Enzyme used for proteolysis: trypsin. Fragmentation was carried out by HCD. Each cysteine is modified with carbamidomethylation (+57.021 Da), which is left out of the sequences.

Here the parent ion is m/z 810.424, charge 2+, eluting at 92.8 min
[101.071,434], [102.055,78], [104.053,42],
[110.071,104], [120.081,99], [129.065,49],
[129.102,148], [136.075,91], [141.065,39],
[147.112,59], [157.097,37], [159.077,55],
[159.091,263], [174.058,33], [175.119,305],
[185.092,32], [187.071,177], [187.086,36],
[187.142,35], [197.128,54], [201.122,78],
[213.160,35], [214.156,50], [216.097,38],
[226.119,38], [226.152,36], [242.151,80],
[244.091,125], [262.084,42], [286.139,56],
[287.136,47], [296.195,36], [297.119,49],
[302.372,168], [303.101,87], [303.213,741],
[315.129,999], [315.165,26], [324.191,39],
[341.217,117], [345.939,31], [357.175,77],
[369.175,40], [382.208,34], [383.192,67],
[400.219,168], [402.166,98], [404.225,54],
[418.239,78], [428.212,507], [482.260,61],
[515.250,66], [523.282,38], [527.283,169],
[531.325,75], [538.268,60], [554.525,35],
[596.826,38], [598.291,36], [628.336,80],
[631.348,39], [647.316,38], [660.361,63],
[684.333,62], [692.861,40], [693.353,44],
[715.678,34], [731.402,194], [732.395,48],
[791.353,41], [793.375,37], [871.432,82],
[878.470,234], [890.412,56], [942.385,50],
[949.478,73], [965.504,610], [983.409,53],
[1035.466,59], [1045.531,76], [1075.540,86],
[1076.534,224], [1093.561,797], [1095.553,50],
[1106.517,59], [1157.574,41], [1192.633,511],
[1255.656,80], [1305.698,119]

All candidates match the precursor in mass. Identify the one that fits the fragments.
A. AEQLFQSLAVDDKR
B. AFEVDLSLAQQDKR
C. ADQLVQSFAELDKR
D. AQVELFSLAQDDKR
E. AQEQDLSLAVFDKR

C: ADQLVQSFAELDKR. Matches among the b and y ions: 3 for A, 3 for B, 16 for C, 6 for D and 3 for E.

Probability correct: 99%
Fragment ions: imm. Q at 101.071; imm. E at 102.055; imm. F at 120.081; a2 at 159.077; y1 at 175.119; b2 at 187.071; internal-LV at 213.160; internal-QL-CO at 214.156; internal-QS at 216.097; internal-QL at 242.151; internal-DQ at 244.091; a3 at 287.136; b3-H2O at 297.119; y2 at 303.213; b3 at 315.129; internal-VQS at 315.165; internal-QLV at 341.217; internal-DQL at 357.175; a4 at 400.219; y3 at 418.239; b4 at 428.212; b5 at 527.283; y4 at 531.325; y9-H2O++ at 538.268; y10++ at 596.826; y5 at 660.361; y6 at 731.402; y6 M+1 at 732.395; b8-H2O at 871.432; y7 at 878.470; y8 at 965.504; y9-H2O at 1075.540; y9-NH3 at 1076.534; y9 at 1093.561; y10 at 1192.633; y11 at 1305.698
Likely interfering peptide: GEWCGVELDEPLGKNDGAVAGTR, 3+, precursor 810.72. Ions: y4 at 404.225; y7 at 631.348; y11 at 1045.531; y13 at 1255.656